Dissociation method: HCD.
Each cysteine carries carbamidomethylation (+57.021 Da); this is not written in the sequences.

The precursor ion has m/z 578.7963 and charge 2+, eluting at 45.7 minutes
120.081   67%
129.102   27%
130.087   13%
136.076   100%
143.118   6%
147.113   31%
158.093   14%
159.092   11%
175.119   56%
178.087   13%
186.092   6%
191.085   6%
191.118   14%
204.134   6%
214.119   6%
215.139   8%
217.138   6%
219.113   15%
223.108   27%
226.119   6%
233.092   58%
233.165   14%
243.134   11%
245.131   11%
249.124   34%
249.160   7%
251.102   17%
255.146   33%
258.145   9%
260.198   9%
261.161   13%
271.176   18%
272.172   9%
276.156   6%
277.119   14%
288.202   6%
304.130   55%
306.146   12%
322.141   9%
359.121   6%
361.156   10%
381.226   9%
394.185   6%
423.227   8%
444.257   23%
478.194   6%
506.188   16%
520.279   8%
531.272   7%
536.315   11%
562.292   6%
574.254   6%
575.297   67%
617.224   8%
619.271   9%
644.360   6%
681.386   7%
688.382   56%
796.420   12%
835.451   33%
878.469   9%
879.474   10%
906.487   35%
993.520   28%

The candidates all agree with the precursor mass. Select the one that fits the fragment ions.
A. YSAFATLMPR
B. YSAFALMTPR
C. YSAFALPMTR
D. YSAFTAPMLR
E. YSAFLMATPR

Choose E, YSAFLMATPR.

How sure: 99%
Matched peaks: 175.12 (y_1), 272.17 (y_2), 444.26 (y_4), 575.30 (y_5), 688.38 (y_6), 835.45 (y_7), 906.49 (y_8), 993.52 (y_9), 251.10 (b_2), 322.14 (b_3), 158.09 (y_1-NH3), 255.15 (y_2-NH3), 233.09 (b_2-H2O), 304.13 (b_3-H2O), 223.11 (a_2), 191.12 (int. AF-CO), 217.14 (int. LM-CO), 219.11 (int. AF), 233.17 (int. FL-CO), 245.13 (int. LM), 261.16 (int. FL), 306.15 (int. SAF), 120.08 (imm(F)), 136.08 (imm(Y))